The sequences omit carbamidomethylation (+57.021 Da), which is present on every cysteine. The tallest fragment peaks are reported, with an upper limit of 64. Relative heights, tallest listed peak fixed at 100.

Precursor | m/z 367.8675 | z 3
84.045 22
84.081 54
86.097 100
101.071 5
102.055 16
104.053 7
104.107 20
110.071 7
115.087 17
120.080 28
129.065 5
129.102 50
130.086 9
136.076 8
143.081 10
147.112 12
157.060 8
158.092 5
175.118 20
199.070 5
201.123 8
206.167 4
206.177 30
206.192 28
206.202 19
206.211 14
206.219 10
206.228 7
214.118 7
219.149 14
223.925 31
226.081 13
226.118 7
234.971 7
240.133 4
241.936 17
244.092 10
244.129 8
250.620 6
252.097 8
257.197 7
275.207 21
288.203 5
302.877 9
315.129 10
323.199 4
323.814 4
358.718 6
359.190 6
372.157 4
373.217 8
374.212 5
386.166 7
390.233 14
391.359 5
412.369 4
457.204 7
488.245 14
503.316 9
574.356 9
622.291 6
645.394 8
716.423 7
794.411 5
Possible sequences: {"[Acetyl]-SNAAAAALDKK": 0.90}
Mods: acetylation on the N-terminus
Calculated monoisotopic mass: 1100.5826 Da
Explained intensity: 45%
Order taken from the database: S1-N2
Explained peaks: 84.081 is imm K-NH3, 86.097 is imm L/I, 102.055 is a1, 129.102 is y1-H2O, 130.086 is y1-NH3, 147.112 is y1, 214.118 is internal-AAA, 226.081 is b2-H2O, 244.092 is b2, 257.197 is y2-H2O, 275.207 is y2, 315.129 is b3, 323.199 is y6^2+, 358.718 is y7^2+, 386.166 is b4, 390.233 is y3, 457.204 is b5, 503.316 is y4, 574.356 is y5, 645.394 is y6, 716.423 is y7

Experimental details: This one is from Mus musculus. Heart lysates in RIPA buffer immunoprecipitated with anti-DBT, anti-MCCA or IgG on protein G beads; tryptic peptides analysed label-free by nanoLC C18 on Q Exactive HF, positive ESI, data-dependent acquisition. Recorded for this sample: treatment: anti-MCCA antibody pull-down. Enzyme: trypsin. Which fragmentation method? HCD.